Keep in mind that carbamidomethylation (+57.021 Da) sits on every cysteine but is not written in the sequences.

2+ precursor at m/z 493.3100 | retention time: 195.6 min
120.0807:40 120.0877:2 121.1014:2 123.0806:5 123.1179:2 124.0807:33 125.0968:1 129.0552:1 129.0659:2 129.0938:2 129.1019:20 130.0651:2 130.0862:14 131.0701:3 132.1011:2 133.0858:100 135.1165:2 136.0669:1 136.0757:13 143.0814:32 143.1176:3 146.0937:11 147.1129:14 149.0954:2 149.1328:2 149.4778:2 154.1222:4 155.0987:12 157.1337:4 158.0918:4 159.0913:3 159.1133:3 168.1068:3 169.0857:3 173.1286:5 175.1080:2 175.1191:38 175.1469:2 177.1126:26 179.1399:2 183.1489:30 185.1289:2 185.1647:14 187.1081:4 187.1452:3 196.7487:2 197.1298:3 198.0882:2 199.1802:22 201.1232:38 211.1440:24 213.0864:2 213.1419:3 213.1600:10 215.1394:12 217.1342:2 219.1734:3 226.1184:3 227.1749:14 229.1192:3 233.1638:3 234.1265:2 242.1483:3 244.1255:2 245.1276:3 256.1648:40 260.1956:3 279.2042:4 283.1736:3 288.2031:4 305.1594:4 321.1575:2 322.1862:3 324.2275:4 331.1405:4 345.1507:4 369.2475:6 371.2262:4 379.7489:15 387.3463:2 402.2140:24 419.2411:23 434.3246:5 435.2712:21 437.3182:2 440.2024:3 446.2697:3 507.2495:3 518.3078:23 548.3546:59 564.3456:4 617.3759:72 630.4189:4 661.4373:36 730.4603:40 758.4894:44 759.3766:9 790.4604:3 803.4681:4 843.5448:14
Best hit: [+43.0058]-VLIVVPFR (0.99)
Molecular formula: C48H80N12O10; Theoretical neutral mass: 984.6120 Da; Backbone bonds with an ion: 7 of 7; Protein: U3 small nucleolar RNA-associated protein 25 homolog (UTP25, Q68CQ4); Observed mass: 984.605 Da
What each peak is: 175.1191 y1+, 322.1862 y2+, 419.2411 y3+, 518.3078 y4+, 617.3759 y5+, 730.4603 y6+, 843.5448 y7+, 143.0814 b1+, 256.1648 b2+, 369.2475 b3+, 158.0918 y1-NH3+, 305.1594 y2-NH3+, 402.2140 y3-NH3+, 120.0807 Imm-F

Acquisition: The sample under study is from Homo sapiens. The proteins were cleaved with trypsin. Fragmentation mode: HCD.